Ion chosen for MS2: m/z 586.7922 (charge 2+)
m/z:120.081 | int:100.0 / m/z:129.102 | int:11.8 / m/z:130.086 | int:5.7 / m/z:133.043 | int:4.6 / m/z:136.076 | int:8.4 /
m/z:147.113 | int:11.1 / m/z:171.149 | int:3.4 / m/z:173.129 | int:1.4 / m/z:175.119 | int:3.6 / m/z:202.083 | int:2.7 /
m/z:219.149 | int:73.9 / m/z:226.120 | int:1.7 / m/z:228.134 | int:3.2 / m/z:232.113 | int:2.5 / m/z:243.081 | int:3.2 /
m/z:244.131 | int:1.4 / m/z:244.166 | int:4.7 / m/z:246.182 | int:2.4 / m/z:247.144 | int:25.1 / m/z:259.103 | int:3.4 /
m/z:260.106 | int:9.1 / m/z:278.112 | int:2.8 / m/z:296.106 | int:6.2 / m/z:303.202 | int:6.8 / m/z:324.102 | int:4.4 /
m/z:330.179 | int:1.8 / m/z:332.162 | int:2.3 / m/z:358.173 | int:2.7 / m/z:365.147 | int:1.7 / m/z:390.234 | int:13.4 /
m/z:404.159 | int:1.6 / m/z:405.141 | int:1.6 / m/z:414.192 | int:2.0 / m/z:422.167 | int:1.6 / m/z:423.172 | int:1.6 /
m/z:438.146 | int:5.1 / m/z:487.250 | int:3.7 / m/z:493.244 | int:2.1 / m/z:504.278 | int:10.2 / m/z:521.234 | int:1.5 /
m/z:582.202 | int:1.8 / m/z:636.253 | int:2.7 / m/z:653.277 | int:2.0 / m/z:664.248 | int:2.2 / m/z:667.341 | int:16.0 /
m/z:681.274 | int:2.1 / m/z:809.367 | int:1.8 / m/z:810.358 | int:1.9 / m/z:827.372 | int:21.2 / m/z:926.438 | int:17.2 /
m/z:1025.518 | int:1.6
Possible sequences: {"FVVC(cam)YNSGVK": 0.99}
Elemental formula: C53H81N13O15S; Mass error: +0.2 ppm; Share of listed intensity explained: 90%; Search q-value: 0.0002; Organism: Treponema denticola; Observed mass: 1171.570 Da
Annotation:
- 120.081: imm. F
- 129.102: y1-H2O
- 130.086: y1-NH3
- 133.043: imm. C(cam)
- 136.076: imm. Y
- 147.113: y1
- 202.083: NS internal
- 219.149: a2
- 232.113: VC(cam)-CO internal
- 244.131: y5-NH3^2
- 246.182: y2
- 247.144: b2
- 259.103: NSG internal
- 260.106: VC(cam) internal
- 278.112: YN internal
- 296.106: C(cam)Y-CO internal
- 303.202: y3
- 324.102: C(cam)Y internal
- 358.173: NSGV internal
- 365.147: YNS internal
- 390.234: y4
- 414.192: y7^2
- 422.167: YNSG internal
- 423.172: VC(cam)Y internal
- 438.146: C(cam)YN internal
- 487.250: y5-NH3
- 504.278: y5
- 667.341: y6
- 809.367: y7-H2O
- 827.372: y7
- 926.438: y8
- 1025.518: y9

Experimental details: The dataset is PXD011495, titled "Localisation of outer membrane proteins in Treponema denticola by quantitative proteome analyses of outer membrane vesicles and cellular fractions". The sample under study is from Treponema denticola ATCC 35405. The proteins had been digested by trypsin. Data acquired on Q Exactive.